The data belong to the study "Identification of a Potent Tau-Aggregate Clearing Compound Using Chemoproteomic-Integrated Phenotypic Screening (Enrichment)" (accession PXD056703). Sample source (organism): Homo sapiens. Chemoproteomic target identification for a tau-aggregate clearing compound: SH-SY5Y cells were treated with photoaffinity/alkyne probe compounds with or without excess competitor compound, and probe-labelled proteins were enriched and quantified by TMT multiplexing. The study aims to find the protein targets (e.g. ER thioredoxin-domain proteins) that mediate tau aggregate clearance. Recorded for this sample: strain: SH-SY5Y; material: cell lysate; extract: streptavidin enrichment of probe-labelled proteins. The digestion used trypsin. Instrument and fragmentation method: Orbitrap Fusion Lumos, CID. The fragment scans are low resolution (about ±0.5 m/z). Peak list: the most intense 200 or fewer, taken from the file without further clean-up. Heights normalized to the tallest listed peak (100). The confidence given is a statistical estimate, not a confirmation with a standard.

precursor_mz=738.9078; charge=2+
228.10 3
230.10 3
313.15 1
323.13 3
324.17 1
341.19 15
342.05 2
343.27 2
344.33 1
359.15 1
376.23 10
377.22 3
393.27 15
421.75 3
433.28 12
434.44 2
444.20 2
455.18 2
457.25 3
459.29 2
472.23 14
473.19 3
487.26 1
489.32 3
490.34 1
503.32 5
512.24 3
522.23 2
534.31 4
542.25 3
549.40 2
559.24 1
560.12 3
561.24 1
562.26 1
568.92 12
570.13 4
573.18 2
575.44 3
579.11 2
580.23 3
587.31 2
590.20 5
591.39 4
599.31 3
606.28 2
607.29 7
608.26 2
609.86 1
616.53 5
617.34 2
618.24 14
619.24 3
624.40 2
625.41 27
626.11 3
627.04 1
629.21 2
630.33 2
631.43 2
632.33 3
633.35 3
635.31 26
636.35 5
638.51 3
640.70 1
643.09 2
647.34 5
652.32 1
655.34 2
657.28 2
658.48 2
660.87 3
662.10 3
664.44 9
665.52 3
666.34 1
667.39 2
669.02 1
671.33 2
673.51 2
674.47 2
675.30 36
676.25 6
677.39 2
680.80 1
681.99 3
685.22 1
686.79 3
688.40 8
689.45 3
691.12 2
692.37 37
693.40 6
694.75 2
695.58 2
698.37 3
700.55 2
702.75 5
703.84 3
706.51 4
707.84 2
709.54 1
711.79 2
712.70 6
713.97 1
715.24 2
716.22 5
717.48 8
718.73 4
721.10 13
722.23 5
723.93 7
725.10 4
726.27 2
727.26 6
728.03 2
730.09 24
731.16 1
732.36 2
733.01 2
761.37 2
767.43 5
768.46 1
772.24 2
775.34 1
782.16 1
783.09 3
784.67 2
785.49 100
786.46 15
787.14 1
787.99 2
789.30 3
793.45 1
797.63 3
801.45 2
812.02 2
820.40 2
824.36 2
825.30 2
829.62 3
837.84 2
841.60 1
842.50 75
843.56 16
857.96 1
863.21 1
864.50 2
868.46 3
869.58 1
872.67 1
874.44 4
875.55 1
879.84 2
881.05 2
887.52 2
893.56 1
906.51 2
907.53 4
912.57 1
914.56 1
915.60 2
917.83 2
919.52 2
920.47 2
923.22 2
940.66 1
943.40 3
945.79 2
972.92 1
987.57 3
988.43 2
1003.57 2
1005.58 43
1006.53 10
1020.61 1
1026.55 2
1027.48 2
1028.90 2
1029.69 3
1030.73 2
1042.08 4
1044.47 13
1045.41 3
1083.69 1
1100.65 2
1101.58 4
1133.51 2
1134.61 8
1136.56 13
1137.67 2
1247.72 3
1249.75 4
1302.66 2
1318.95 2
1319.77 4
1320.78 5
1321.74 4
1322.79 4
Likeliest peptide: NILMYGPPGTGK[+229.1629]
How sure: 99%
Monoisotopic mass: 1475.8009 Da
Backbone bonds with an ion: 10 of 11
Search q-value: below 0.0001
Protein: ATPase family AAA domain-containing protein 3A (ATAD3A, Q9NVI7)
Organism: Homo sapiens
Observed mass: 1475.801 Da
Residues the ladder does not order: N1-I2
Assignments: 376.23 is y1 | 433.28 is y2 | 534.31 is y3 | 591.39 is y4 | 688.40 is y5 | 785.49 is y6 | 393.27 is y6++ | 842.50 is y7 | 1005.58 is y8 | 1136.56 is y9 | 568.92 is y9++ | 1249.75 is y10 | 625.41 is y10++ | 228.10 is b2 | 341.19 is b3 | 472.23 is b4 | 635.31 is b5 | 692.37 is b6 | 789.30 is b7 | 943.40 is b9 | 1044.47 is b10 | 1101.58 is b11 | 767.43 is y6-H2O | 987.57 is y8-H2O | 323.13 is b3-H2O | 618.24 is b5-NH3 | 675.30 is b6-NH3 | 868.46 is b8-H2O | 1026.55 is b10-H2O | 1027.48 is b10-NH3 | 607.29 is a5 | 730.09 is parent-H2O++ | 377.22 is y1 isotope | 434.44 is y2 isotope | 473.19 is b4 isotope | 619.24 is b5-NH3 isotope | 636.35 is b5 isotope | 676.25 is b6-NH3 isotope | 689.45 is y5 isotope | 693.40 is b6 isotope | 786.46 is y6 isotope | 843.56 is y7 isotope | 869.58 is b8-H2O isotope | 988.43 is y8-H2O isotope | 1006.53 is y8 isotope | 1045.41 is b10 isotope | 1137.67 is y9 isotope